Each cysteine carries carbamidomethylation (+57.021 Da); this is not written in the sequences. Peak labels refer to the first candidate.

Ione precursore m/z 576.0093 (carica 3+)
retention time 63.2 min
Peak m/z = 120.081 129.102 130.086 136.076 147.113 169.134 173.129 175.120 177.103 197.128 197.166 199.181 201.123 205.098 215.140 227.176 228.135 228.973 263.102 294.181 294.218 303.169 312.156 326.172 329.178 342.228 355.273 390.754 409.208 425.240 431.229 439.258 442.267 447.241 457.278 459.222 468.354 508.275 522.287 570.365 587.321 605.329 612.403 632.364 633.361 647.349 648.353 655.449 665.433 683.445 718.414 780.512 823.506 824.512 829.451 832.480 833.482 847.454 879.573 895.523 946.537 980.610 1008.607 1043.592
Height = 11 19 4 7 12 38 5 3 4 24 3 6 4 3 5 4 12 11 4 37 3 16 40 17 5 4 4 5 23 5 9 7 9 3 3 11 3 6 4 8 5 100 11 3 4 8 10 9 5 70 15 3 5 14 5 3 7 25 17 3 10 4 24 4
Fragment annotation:
147.113 y1
294.181 y2
409.208 y3
508.275 y4
605.329 y5
303.169 y5^2
718.414 y6
847.454 y7
946.537 y8
1043.592 y9
522.287 y9^2
355.273 b3
468.354 b4
612.403 b6
683.445 b7
342.228 b7^2
780.512 b8
390.754 b8^2
879.573 b9
1008.607 b10
129.102 y1-18
130.086 y1-17
587.321 y5-18
829.451 y7-18
169.134 b3-18^2
665.433 b7-18
655.449 a7
980.610 a10
173.129 int. LS-28
197.128 int. PV
199.181 int. LL-28
201.123 int. LS
227.176 int. LL
263.102 int. DF
312.156 int. PVD
326.172 int. PVE
425.240 int. IPVD
439.258 int. PVEI
459.222 int. PVDF
120.081 F immonium
Putative peptide: KLLLSGAPVEIPVDFK (99%)
PTMs: none
Chemical formula: C82H136N18O22
Calculated monoisotopic mass: 1725.0077 Da
Precursor mass error: -0.9 ppm
Share of listed intensity explained: 81%
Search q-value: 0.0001
Residues whose order the peaks leave open: K1-L3, S5-G6

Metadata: Conditions of this sample: organism: Metallosphaera javensis; material: whole cells; treatment: none (host monoculture). Proteolytic enzyme: trypsin. How were the spectra acquired? On Orbitrap Exploris 480, using HCD.